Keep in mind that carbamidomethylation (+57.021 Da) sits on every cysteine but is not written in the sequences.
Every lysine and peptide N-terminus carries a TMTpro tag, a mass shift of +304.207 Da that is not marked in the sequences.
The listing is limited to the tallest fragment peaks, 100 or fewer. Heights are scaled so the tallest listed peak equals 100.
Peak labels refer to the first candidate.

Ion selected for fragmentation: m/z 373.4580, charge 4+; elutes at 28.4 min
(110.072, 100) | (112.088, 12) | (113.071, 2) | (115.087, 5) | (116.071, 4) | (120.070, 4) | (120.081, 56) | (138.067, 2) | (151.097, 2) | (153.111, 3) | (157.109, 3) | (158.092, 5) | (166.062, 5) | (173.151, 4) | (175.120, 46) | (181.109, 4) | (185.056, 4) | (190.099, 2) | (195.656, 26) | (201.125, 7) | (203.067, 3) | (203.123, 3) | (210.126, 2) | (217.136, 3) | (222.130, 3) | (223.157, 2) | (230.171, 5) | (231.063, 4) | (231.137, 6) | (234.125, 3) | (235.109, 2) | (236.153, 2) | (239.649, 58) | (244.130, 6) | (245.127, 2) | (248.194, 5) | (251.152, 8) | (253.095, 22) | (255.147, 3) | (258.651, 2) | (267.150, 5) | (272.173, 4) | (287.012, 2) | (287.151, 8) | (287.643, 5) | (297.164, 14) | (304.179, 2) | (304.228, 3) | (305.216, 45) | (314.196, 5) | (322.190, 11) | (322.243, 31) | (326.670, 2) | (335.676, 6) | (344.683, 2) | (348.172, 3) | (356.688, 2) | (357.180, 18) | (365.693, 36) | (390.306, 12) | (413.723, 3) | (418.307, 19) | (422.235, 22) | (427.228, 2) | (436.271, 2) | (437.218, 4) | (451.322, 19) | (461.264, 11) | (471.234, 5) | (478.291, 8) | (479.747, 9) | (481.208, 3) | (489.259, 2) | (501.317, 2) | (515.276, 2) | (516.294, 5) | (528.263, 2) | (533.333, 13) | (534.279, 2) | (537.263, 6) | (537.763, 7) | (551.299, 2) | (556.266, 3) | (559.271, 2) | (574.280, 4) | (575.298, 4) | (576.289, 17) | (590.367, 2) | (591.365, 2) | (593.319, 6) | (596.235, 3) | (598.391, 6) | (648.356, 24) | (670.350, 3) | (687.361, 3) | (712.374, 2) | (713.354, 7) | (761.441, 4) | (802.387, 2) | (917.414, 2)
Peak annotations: 175.120 = y1+ | 478.291 = y3+ | 239.649 = y3++ | 593.319 = y4+ | 297.164 = y4++ | 365.693 = y5++ | 244.130 = y5+++ | 422.235 = y6++ | 479.747 = y7++ | 537.263 = y8++ | 533.333 = b2+ | 648.356 = b3+ | 761.441 = b4+ | 157.109 = y1-H2O+ | 158.092 = y1-NH3+ | 314.196 = y2-NH3+ | 461.264 = y3-NH3+ | 231.137 = y3-NH3++ | 576.289 = y4-NH3+ | 712.374 = y5-H2O+ | 713.354 = y5-NH3+ | 356.688 = y5-H2O++ | 357.180 = y5-NH3++ | 413.723 = y6-NH3++ | 471.234 = y7-NH3++ | 528.263 = y8-H2O++ | 390.306 = a1+ | 203.067 = int. DD-CO | 223.157 = int. LH-CO | 231.063 = int. DD | 251.152 = int. LH | 253.095 = int. HD | 304.179 = int. FR | 481.208 = int. DDLH | 556.266 = int. HDFR | 110.072 = immonium H | 112.088 = immonium R-NH3 | 120.081 = immonium F | 305.216 = tag ion | 537.763 = y8++ isotope
Rank 1: IDDLHDFRR - 99%
PTMs: only the fixed ones
Elemental formula: C59[13C]7H104N18[15N]2O19
Monoisotopic mass: 1489.7962 Da
Precursor mass error: +4.5 ppm
Share of listed intensity explained: 69%
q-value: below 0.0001
From protein: Homer protein homolog 2 (Homer2, Q9QWW1)
Taxon: Mus musculus
Neutral mass: 1489.803 Da
Order not shown by the fragments: F7-R8

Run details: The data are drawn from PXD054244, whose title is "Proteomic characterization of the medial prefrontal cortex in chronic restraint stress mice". The sample originates from Mus musculus. Enzyme: trypsin. For these measurements the instrument was Orbitrap Fusion Lumos.